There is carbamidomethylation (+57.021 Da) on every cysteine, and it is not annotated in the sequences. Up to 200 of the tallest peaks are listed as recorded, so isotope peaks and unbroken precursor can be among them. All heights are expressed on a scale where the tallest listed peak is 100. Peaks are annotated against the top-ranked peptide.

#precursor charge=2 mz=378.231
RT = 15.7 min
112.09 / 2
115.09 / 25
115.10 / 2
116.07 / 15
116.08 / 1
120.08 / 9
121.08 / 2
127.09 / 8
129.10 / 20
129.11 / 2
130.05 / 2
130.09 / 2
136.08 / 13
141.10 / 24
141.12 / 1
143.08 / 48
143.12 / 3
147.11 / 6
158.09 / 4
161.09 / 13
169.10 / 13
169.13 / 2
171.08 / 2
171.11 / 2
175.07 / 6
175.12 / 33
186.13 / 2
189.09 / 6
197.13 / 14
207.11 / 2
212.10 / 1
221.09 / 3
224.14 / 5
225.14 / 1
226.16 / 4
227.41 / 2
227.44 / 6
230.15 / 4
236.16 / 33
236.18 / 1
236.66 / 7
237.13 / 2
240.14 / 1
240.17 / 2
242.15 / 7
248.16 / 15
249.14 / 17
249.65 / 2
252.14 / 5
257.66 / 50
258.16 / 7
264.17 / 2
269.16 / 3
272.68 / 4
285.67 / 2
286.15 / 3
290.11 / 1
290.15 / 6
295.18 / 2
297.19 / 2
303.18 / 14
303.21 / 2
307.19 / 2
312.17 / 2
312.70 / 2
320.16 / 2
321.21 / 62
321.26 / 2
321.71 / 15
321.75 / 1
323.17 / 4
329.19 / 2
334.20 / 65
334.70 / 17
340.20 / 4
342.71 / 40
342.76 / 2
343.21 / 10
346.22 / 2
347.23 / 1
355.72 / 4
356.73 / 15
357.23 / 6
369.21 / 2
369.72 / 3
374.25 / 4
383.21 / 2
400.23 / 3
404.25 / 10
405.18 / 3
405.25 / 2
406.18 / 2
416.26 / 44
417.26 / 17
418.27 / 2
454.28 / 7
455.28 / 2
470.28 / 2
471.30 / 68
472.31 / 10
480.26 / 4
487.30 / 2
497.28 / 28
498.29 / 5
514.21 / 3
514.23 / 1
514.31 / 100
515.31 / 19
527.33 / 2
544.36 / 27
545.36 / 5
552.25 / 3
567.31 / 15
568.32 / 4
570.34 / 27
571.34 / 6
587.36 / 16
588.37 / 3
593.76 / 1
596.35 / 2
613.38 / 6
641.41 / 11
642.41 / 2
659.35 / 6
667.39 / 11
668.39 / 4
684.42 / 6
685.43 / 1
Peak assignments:
175.12 y1+
346.22 y2+
514.31 y4+
257.66 y4++
613.38 y5+
307.19 y5++
684.42 y6+
342.71 y6++
143.08 b2+
242.15 b3+
158.09 y1-NH3+
329.19 y2-NH3+
400.23 y3-NH3+
497.28 y4-NH3+
249.14 y4-NH3++
596.35 y5-NH3+
667.39 y6-NH3+
334.20 y6-NH3++
224.14 b3-H2O+
115.09 a2+
369.72 precursor-NH3++
141.10 int(PA-CO)
143.12 int(AV-CO)
169.10 int(PA)
169.13 int(VP-CO)
171.11 int(AV)
197.13 int(VP)
340.20 int(PAK[Carbamyl])
112.09 Imm-R-NH3
129.11 Imm-R
249.65 y4-NH3++ 13C
258.16 y4++ 13C
334.70 y6-NH3++ 13C
343.21 y6++ 13C
347.23 y2+ 13C
498.29 y4-NH3+ 13C
515.31 y4+ 13C
668.39 y6-NH3+ 13C
Putative peptide: AAVPAK[Carbamyl]R, 0.80

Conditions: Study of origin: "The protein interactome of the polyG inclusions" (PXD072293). In terms of species, the sample is from Homo sapiens. The study identifies proteins associated with polyG intranuclear inclusions, relevant to neuronal intranuclear inclusion disease. HEK293T cells expressing nuclear-localized polyG–EGFP were lysed and the inclusions were purified by differential centrifugation and high-salt and sarcosyl washes, then analysed by proteomics. Sample conditions: strain: HEK293T; material: cells; genotype: nuclear polyG-EGFP overexpression; treatment: transfection with polyG-EGFP plasmid; time: 48 hours post transfection; extract: purified sarcosyl-insoluble inclusion fraction. Peptides were generated by digestion with trypsin. The instrument in this experiment was timsTOF Pro; ions were fragmented by HCD.